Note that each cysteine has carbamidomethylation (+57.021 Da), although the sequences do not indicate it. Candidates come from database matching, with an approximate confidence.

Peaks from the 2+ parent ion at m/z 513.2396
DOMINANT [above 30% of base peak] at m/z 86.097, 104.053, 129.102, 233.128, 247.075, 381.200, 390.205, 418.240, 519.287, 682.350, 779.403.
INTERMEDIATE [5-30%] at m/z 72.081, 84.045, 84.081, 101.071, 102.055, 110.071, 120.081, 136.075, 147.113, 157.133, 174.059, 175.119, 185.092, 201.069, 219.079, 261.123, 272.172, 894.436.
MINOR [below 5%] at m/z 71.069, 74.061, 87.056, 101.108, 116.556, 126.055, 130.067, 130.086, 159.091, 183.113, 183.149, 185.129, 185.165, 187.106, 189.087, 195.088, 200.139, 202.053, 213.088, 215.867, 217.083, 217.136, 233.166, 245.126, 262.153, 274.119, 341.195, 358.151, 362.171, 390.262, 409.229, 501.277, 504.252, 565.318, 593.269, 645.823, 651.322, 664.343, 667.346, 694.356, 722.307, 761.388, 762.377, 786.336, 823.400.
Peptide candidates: {"MDPYTGVSR": "99%"}
Theoretical neutral mass: 1024.4648 Da
Bonds covered: 7 of 8
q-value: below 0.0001
Protein match: RRM domain-containing protein (100119193, A0A7M7H8J1)
Residues: 188-196
Fragment assignments: V immonium at 72.081, T immonium at 74.061, M immonium at 104.053, Y immonium at 136.075, y1 at 175.119, int(DP-CO) at 185.092, int(VS) at 187.106, int(DP) at 213.088, a2 at 219.079, int(PY-CO) at 233.128, y2-NH3 at 245.126, b2 at 247.075, int(PY) at 261.123, y2 at 262.153, int(PYT) at 362.171, y7-H2O++ at 381.200, y7++ at 390.205, y4 at 418.240, y5-H2O at 501.277, y5 at 519.287, y6-H2O at 664.343, y6 at 682.350, y7-H2O at 761.388, y7-NH3 at 762.377, y7 at 779.403, y8 at 894.436

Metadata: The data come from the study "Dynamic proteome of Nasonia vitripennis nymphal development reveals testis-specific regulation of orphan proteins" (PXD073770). Material from Nasonia vitripennis was analysed. The protease used was trypsin. Mass spectrometer: Q Exactive HF.